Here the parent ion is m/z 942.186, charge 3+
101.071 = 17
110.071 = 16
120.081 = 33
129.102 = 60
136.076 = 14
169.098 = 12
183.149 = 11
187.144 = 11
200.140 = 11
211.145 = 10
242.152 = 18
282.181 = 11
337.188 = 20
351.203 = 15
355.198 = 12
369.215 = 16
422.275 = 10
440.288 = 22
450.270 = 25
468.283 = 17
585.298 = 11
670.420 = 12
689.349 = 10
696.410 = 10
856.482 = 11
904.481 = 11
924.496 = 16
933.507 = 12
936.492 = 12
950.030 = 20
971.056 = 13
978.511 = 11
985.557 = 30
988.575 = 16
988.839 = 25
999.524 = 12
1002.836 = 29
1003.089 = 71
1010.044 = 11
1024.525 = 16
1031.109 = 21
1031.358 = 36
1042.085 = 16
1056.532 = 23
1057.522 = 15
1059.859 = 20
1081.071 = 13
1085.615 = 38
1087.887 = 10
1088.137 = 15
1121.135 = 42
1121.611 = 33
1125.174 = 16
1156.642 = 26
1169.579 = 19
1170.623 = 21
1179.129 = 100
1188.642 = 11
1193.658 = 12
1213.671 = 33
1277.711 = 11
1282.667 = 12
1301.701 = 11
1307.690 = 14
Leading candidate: LPASVPVLGVC[Propionamide]LGHQLLGYFAGAEVSR (35%) or other (65%)
What each peak is: 101.071 = immonium Q, 110.071 = immonium H, 120.081 = immonium F, 136.076 = immonium Y, 183.149 = a2, 211.145 = b2, 282.181 = b3, 351.203 = b4-H2O, 355.198 = internal PASV, 369.215 = b4, 440.288 = a5, 450.270 = b5-H2O, 468.283 = b5, 585.298 = y11++, 689.349 = y7, 904.481 = y26+++, 936.492 = precursor-NH3+++, 1024.525 = y19++, 1056.532 = y10, 1081.071 = y20++, 1121.611 = y21-H2O++, 1169.579 = y11, 1170.623 = y22-NH3++, 1179.129 = y22++, 1277.711 = b13, 1282.667 = y12, 1307.690 = y25++

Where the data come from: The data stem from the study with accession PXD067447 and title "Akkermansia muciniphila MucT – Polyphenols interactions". organism=Akkermansia muciniphila ATCC BAA-835. Sample conditions: strain: MucT (ATCC BAA-835); material: cells; medium: basal medium; treatment: vehicle control; time: 21 h. Digestion protease: trypsin. Instrument: Orbitrap Exploris 480 (fragmentation by HCD).